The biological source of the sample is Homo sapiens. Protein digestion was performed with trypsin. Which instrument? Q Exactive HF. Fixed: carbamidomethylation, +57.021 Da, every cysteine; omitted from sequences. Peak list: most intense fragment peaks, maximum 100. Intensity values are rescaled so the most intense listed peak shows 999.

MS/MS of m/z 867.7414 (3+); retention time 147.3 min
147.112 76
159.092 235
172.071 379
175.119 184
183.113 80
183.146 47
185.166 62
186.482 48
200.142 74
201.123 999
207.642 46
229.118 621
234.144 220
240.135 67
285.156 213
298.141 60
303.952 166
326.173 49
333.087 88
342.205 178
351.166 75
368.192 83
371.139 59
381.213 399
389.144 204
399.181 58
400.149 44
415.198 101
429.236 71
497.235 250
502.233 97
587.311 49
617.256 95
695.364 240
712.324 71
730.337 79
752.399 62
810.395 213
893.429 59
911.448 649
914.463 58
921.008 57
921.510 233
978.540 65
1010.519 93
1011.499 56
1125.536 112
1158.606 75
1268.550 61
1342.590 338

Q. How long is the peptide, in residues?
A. Residue count: 23.

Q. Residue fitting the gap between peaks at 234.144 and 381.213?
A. Peak-to-peak difference 147.069; matches phenylalanine (F), residue mass 147.068.

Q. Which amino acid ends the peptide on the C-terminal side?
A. Lysine (K).

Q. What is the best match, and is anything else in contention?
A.
1. DLLSDWLDSTLGCDVTDNSIFSK, probability 99%

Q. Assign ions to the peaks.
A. 147.11 -> y1, 234.14 -> y2, 381.21 -> y3, 695.36 -> y6, 810.40 -> y7, 911.45 -> y8, 1010.52 -> y9, 1125.54 -> y10, 1342.59 -> y12, 229.12 -> b2, 342.21 -> b3, 429.24 -> b4, 730.34 -> b6, 893.43 -> y8-H2O, 1268.55 -> y11-NH3, 712.32 -> b6-H2O, 201.12 -> a2, 333.09 -> int. GCD, 389.14 -> int. SDW, 415.20 -> int. DWL, 159.09 -> imm. W

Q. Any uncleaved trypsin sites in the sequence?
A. None present.

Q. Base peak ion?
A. The peak at m/z 201.123 is a2: the first 2 residues (DL), charge 1+, minus CO.